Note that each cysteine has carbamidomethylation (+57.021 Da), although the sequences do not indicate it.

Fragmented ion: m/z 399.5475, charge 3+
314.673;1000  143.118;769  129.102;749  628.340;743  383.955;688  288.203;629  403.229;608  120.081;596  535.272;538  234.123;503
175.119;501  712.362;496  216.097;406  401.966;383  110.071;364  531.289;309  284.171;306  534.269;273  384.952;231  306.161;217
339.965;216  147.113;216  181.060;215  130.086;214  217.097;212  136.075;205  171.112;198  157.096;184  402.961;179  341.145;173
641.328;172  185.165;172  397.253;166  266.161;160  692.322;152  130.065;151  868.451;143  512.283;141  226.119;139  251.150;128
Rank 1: SQLGVAEDLHK (confidence 99%)
Modified residues: none | Theoretical neutral mass: 1195.6197 Da | Mass error: +0.8 ppm | Cleavages seen: 8 of 10 | Observed mass: 1195.621 Da | Order taken from the database: S1-Q2, G4-V5
Labelled peaks:
- y1, 147.113
- y2, 284.171
- y3, 397.253
- y4, 512.283
- y5, 641.328
- y6, 712.362
- y8, 868.451
- b2, 216.097
- y1-H2O, 129.102
- y1-NH3, 130.086
- y2-H2O, 266.161
- imm H, 110.071

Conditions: enzyme=trypsin. The mass spectrometer used was Q Exactive, with HCD as the fragmentation method.